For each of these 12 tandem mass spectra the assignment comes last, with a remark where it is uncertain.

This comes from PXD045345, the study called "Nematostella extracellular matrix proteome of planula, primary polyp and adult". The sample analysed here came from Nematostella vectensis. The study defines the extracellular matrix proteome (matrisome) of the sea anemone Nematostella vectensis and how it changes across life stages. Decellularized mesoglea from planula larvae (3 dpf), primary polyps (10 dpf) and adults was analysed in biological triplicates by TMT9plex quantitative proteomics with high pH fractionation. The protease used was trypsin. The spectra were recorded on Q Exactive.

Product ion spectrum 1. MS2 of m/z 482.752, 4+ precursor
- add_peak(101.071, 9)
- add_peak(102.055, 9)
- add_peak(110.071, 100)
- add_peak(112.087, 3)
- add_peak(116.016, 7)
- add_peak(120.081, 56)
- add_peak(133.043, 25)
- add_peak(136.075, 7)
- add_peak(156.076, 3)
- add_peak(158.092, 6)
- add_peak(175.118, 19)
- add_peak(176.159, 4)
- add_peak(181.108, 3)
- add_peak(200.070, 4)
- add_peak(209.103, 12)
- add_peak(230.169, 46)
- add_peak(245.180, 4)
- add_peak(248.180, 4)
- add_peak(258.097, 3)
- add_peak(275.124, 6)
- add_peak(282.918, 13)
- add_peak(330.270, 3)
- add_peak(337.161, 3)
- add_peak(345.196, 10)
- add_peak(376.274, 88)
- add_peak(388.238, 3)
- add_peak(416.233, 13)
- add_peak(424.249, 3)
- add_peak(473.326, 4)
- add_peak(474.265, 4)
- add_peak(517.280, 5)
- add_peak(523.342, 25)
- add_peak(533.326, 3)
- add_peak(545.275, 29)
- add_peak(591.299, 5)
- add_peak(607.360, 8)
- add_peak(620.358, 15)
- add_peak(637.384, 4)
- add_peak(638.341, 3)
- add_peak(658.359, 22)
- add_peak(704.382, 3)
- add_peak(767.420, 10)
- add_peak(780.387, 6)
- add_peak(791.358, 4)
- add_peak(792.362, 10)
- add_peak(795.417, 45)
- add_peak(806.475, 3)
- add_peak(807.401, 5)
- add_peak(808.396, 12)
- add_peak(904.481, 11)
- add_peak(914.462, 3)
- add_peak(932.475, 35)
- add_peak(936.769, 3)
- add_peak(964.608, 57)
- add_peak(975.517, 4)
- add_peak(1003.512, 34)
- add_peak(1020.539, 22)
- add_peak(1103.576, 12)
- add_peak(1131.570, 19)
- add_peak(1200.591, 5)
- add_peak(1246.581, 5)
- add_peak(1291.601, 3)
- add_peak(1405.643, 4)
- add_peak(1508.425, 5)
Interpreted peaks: 376.274 y1+ | 523.342 y2+ | 637.384 y3+ | 345.196 b1+ | 416.233 b2+ | 545.275 b3+ | 658.359 b4+ | 795.417 b5+ | 932.475 b6+ | 1003.512 b7+ | 1131.570 b8+ | 1291.601 b9+ | 1405.643 b10+ | 620.358 y3-NH3+ | 780.387 y4-NH3+ | 914.462 b6-H2O+ | 388.238 a2+ | 517.280 a3+ | 767.420 a5+ | 904.481 a6+ | 975.517 a7+ | 1103.576 a8+ | 181.108 int HA-CO | 209.103 int HA | 275.124 int HH | 337.161 int HAQ | 101.071 Q immonium | 102.055 E immonium | 110.071 H immonium | 120.081 F immonium | 133.043 C(cam) immonium | 230.169 whole tag
Top candidate: [TMT6plex]-DAELHHAQC[Carbamidomethyl]NFK[TMT6plex]
How sure: 0.99
Also possible: none in contention
Share of listed intensity explained: 73%

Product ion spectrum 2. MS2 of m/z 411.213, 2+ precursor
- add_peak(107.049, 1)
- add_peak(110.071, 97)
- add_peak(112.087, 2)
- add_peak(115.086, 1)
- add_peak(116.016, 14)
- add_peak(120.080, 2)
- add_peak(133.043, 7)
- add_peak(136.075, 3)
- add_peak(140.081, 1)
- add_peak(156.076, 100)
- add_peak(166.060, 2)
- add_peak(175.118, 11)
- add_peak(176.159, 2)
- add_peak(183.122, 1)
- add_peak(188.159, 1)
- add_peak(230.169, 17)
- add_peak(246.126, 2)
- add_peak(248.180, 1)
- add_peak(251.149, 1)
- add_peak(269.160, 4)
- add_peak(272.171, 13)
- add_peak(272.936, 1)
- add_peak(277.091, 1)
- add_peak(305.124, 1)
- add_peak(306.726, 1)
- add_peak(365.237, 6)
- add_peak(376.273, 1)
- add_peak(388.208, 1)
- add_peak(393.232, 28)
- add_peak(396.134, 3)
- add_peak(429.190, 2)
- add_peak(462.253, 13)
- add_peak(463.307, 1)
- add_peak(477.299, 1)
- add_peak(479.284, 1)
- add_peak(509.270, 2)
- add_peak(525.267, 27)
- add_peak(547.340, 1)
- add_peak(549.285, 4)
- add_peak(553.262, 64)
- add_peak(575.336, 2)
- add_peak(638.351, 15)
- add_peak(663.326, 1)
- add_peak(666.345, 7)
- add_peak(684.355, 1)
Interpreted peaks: none
Top candidate: no confident match

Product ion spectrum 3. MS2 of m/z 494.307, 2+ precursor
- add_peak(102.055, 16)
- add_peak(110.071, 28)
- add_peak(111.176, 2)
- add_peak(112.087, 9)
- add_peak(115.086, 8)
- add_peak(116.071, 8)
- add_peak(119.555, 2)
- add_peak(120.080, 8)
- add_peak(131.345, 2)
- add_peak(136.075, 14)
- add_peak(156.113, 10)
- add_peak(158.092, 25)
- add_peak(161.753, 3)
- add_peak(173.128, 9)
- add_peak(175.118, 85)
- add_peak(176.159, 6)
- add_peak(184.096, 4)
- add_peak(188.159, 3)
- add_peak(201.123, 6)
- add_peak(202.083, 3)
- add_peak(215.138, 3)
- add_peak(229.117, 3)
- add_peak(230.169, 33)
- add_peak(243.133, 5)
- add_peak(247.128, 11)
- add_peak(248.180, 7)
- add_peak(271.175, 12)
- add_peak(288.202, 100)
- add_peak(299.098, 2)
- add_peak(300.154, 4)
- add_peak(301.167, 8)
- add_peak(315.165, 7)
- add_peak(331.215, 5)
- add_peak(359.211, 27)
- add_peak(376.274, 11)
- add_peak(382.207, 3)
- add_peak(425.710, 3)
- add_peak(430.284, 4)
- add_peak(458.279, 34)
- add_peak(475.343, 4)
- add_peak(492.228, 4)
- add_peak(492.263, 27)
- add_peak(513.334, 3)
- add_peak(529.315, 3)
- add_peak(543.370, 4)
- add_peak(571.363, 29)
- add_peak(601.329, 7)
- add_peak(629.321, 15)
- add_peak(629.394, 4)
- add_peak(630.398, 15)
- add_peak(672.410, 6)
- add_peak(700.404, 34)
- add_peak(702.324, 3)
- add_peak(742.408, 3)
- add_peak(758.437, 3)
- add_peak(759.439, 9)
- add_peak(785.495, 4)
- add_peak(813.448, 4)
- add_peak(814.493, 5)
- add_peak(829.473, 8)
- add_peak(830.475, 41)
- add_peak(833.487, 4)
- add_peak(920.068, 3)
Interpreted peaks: none
Top candidate: not identified

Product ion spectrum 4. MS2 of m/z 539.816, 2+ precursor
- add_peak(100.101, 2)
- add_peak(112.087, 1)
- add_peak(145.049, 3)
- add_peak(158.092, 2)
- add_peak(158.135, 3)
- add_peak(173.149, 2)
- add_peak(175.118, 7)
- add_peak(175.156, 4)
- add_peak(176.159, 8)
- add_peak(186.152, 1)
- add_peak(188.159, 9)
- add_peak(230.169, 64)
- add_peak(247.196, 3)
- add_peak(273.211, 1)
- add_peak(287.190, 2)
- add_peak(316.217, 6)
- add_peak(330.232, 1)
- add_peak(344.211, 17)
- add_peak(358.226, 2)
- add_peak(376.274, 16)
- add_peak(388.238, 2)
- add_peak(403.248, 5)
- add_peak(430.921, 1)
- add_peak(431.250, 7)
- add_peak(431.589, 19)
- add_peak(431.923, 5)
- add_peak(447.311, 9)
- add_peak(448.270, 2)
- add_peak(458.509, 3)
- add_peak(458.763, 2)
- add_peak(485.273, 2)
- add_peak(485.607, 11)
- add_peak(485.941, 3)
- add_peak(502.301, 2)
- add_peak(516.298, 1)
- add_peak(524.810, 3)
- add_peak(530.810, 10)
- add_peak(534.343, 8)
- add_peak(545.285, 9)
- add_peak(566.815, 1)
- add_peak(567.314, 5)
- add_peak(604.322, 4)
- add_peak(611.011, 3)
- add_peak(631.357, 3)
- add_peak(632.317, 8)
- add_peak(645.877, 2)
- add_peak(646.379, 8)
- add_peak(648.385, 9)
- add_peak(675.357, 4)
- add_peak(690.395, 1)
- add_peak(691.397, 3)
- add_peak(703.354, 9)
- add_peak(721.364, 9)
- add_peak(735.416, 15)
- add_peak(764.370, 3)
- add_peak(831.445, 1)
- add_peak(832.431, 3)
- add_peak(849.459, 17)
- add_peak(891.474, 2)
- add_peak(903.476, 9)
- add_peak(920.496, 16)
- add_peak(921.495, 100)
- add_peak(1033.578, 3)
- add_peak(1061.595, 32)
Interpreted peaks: 376.274 y1+ | 447.311 y2+ | 534.343 y3+ | 287.190 b1+ | 545.285 b4+ | 632.317 b5+ | 703.354 b6+ | 604.322 a5+ | 675.357 a6+ | 530.810 precursor-H2O++ | 230.169 whole tag
Top candidate: [TMT6plex]-GNSGSAK[TMT6plex]
How sure: 0.35
Also possible: none in contention

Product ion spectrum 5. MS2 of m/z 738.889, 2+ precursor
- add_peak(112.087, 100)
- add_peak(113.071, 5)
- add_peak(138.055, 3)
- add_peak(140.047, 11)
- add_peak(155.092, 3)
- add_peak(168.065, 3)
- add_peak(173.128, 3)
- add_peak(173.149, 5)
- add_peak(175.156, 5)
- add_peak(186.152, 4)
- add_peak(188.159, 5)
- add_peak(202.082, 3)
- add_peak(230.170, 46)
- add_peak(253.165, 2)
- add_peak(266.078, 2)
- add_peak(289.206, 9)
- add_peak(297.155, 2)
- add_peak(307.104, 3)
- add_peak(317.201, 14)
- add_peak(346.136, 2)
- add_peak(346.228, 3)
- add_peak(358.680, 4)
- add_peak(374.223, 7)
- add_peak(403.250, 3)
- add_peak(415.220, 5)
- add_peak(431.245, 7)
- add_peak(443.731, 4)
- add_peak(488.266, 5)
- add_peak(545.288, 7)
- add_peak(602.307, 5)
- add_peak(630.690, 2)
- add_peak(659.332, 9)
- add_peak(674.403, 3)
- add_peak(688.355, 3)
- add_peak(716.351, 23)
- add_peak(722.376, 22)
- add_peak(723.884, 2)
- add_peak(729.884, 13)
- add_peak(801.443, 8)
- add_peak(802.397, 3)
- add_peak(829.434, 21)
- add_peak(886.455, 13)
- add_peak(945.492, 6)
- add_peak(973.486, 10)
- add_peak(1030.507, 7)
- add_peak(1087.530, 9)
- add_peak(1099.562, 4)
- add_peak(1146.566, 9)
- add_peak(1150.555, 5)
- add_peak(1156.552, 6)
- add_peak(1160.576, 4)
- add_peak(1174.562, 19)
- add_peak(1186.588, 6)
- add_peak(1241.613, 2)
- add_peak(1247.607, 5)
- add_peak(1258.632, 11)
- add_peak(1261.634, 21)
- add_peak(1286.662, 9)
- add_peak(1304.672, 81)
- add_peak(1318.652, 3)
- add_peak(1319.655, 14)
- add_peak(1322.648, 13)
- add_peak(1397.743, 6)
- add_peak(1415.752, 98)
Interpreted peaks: none
Top candidate: no confident match

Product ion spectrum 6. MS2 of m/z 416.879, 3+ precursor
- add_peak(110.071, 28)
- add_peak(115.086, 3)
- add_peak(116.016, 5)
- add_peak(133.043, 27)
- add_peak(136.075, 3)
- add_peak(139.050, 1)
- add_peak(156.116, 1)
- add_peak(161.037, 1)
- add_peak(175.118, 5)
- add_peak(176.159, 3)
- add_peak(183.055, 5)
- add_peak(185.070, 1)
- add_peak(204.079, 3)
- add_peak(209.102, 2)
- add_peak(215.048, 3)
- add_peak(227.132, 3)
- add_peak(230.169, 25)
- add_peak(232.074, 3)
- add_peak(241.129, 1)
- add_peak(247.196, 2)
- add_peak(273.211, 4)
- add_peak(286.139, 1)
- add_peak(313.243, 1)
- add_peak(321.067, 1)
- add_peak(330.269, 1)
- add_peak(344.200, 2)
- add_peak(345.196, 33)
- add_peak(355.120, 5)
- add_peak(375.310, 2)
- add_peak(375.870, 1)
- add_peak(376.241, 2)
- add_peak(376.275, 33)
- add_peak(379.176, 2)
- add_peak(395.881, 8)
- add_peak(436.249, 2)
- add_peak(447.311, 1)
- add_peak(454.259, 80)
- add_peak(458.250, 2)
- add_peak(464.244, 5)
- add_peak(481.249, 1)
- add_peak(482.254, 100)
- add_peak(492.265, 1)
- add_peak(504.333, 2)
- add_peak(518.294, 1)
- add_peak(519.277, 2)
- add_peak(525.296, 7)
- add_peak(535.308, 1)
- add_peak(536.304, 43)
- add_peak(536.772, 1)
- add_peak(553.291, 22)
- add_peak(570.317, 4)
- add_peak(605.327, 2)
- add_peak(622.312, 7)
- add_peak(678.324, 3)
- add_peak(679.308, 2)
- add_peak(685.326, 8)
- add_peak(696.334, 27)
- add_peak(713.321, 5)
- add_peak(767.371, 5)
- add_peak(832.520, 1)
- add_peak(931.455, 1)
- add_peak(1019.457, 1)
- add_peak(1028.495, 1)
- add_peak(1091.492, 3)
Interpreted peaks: none
Top candidate: none found

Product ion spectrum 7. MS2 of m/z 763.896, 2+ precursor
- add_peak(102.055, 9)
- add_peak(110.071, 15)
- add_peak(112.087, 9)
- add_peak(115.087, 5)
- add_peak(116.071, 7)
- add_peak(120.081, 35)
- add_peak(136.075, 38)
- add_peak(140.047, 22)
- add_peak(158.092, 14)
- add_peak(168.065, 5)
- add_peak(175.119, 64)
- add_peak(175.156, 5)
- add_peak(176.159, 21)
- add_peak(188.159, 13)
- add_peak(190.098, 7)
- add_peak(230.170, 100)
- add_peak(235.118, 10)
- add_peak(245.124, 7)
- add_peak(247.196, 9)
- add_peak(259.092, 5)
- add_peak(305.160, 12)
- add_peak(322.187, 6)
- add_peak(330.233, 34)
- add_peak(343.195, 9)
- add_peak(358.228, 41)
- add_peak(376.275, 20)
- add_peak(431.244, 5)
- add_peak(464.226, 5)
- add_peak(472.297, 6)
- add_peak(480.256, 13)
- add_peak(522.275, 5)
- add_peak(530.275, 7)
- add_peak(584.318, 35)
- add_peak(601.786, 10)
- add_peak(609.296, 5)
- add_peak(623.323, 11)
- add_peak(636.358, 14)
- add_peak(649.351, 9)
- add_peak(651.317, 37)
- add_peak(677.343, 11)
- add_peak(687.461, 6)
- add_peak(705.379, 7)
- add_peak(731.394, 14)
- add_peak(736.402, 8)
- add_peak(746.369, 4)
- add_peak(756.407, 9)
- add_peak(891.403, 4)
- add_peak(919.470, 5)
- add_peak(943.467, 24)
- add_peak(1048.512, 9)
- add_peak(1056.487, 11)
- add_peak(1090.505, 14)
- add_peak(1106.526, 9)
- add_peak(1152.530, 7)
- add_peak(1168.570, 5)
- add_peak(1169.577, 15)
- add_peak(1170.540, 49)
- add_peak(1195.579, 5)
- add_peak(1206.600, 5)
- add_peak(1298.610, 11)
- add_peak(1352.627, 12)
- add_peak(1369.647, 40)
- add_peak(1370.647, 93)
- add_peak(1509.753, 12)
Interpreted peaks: 175.119 y1+ | 322.187 y2+ | 584.318 y4+ | 1168.570 y9+ | 472.297 b2+ | 943.467 b6+ | 1106.526 b7+ | 158.092 y1-NH3+ | 305.160 y2-NH3+ | 102.055 E immonium | 112.087 R-NH3 immonium | 120.081 F immonium | 136.075 Y immonium | 230.170 whole tag
Top candidate: [TMT6plex]-ELNNQDYVFR
How sure: 0.85
Also possible: none in contention
Share of listed intensity explained: 34%

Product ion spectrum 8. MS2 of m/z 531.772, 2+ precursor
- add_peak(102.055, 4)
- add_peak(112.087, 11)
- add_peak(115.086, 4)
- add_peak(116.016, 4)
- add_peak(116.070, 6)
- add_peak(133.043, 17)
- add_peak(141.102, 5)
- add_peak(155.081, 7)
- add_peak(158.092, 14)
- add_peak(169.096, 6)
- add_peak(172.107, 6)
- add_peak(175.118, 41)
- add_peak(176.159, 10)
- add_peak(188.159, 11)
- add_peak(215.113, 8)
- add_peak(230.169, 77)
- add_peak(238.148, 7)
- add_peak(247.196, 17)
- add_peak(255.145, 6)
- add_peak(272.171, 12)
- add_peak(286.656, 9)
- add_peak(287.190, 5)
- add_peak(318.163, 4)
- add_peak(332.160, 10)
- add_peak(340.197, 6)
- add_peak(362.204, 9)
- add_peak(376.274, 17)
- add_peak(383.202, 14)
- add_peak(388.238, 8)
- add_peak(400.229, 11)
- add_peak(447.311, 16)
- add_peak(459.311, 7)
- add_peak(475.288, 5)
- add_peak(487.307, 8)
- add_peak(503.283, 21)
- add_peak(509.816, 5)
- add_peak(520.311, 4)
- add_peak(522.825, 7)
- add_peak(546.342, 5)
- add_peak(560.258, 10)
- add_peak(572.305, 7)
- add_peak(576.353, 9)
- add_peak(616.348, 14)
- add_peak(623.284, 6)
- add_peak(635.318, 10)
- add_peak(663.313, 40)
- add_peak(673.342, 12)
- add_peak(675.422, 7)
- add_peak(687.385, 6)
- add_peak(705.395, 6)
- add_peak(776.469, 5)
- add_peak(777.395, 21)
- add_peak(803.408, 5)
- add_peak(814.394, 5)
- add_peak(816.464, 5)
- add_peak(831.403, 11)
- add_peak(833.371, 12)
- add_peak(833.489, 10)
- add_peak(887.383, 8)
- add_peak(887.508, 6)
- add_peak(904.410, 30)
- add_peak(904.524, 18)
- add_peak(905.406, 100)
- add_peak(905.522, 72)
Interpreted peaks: 175.118 y1+ | 400.229 y4+ | 560.258 y5+ | 503.283 b2+ | 663.313 b3+ | 831.403 b5+ | 158.092 y1-NH3+ | 215.113 y2-NH3+ | 383.202 y4-NH3+ | 475.288 a2+ | 635.318 a3+ | 803.408 a5+ | 112.087 R-NH3 immonium | 133.043 C(cam) immonium | 230.169 whole tag
Top candidate: [TMT6plex]-LC[Carbamidomethyl]C[Carbamidomethyl]PAGR
How sure: 0.50
Also possible: none in contention

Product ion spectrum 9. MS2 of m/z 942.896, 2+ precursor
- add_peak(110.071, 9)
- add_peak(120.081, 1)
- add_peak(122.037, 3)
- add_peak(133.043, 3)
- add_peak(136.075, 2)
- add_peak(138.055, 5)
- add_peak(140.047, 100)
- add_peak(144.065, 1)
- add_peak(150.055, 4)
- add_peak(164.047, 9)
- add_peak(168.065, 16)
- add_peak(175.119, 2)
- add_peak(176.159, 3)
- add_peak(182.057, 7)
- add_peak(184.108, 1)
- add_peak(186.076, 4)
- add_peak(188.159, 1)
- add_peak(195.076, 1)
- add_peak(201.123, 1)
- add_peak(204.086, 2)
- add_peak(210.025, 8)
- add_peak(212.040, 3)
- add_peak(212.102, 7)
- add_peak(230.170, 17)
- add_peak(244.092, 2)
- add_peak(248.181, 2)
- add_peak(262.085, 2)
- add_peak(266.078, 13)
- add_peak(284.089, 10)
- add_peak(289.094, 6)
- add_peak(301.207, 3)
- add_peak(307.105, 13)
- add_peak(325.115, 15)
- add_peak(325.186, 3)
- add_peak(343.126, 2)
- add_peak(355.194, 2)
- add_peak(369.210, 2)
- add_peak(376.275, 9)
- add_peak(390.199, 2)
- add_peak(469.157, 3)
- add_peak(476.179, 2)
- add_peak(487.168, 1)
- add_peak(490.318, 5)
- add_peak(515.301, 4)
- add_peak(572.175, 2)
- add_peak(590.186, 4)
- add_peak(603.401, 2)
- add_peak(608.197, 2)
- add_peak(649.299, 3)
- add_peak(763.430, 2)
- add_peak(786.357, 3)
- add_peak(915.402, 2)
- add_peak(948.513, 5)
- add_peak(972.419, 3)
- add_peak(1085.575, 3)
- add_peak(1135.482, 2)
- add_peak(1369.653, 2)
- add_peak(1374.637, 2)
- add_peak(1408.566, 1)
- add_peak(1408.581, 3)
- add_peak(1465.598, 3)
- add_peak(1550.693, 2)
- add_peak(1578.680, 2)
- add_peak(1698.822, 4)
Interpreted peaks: none
Top candidate: none found

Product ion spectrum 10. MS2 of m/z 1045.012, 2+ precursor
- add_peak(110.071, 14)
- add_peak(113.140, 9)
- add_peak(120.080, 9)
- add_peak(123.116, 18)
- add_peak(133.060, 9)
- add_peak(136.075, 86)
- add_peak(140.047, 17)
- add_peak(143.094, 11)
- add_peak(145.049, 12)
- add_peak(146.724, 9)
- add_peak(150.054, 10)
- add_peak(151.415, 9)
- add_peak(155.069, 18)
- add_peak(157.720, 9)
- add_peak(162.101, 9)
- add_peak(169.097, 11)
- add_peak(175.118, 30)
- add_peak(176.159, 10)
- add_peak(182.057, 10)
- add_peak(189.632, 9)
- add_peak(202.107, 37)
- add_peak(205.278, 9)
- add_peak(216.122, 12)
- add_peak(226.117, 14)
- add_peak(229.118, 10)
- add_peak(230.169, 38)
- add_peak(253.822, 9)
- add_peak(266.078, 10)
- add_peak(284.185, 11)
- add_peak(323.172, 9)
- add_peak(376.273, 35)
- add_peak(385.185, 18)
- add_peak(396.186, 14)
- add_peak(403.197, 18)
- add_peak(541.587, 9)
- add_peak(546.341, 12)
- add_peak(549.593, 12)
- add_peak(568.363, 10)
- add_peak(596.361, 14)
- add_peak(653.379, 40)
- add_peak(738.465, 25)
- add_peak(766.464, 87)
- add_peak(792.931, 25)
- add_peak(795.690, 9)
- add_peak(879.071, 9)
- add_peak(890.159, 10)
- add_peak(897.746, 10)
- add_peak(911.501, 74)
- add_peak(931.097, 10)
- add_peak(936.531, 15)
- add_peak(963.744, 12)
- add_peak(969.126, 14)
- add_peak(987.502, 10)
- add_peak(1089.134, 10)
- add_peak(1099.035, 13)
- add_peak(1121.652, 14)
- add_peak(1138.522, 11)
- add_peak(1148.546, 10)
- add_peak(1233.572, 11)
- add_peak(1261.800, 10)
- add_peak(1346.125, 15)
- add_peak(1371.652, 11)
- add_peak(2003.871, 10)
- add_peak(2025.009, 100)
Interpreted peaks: none
Top candidate: no reliable match

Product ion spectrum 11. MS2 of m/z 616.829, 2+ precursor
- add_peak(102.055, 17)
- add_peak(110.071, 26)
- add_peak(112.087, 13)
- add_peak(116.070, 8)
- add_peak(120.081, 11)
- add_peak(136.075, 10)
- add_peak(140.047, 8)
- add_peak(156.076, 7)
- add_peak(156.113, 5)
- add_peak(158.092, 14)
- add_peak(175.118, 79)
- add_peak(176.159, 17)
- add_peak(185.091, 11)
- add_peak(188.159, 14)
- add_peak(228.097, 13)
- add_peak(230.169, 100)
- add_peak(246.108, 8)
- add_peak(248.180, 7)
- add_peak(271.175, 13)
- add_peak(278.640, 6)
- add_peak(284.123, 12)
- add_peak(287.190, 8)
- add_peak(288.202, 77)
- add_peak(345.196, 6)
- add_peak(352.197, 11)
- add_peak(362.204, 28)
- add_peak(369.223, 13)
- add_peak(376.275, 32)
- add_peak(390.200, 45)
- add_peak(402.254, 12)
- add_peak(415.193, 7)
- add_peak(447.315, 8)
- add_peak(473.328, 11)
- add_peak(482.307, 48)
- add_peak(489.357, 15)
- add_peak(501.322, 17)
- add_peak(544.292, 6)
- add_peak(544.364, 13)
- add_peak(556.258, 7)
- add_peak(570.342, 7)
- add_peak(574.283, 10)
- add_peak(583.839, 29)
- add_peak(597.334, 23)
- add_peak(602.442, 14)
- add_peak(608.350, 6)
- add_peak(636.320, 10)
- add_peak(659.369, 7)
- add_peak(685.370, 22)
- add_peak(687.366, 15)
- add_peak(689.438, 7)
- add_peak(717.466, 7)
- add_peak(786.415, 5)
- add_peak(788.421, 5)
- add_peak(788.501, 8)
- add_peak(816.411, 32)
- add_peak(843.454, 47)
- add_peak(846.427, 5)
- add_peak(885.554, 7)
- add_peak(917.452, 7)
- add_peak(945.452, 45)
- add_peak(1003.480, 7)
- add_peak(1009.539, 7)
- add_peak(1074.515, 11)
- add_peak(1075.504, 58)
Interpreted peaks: 175.118 y1+ | 288.202 y2+ | 659.369 y5+ | 843.454 y7+ | 390.200 b1+ | 574.283 b3+ | 687.366 b4+ | 816.411 b5+ | 945.452 b6+ | 158.092 y1-NH3+ | 271.175 y2-NH3+ | 362.204 a1+ | 917.452 a6+ | 556.258 int PSLEE | 102.055 E immonium | 112.087 R-NH3 immonium | 230.169 whole tag
Top candidate: [TMT6plex]-C[Carbamidomethyl]PSLEEIR
How sure: 0.85
Also possible: none in contention
Share of listed intensity explained: 48%

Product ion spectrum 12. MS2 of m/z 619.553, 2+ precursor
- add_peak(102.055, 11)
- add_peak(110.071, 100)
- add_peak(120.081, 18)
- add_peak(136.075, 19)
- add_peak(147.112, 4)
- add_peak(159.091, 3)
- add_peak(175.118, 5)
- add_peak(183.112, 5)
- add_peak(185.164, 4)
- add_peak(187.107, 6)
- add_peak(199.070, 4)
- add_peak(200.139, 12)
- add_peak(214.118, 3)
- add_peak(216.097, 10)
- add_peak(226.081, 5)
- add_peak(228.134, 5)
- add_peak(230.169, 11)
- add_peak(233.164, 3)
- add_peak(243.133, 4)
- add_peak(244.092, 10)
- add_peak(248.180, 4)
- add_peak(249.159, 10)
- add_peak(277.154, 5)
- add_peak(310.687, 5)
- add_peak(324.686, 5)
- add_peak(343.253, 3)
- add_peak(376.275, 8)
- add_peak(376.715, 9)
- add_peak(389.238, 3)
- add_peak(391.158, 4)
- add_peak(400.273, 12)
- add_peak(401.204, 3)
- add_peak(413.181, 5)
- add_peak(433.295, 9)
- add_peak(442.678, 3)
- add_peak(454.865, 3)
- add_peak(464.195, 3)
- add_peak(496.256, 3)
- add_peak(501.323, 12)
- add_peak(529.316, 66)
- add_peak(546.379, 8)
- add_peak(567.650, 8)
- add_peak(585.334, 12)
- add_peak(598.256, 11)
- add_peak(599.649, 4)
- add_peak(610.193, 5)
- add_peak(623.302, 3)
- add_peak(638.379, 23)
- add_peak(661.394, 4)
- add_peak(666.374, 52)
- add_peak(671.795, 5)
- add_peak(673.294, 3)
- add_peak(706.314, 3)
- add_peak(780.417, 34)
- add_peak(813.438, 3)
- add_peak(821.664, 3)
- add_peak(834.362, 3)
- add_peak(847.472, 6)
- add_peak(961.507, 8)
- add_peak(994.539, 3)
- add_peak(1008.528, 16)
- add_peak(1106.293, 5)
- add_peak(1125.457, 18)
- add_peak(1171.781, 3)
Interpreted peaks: none
Top candidate: no reliable match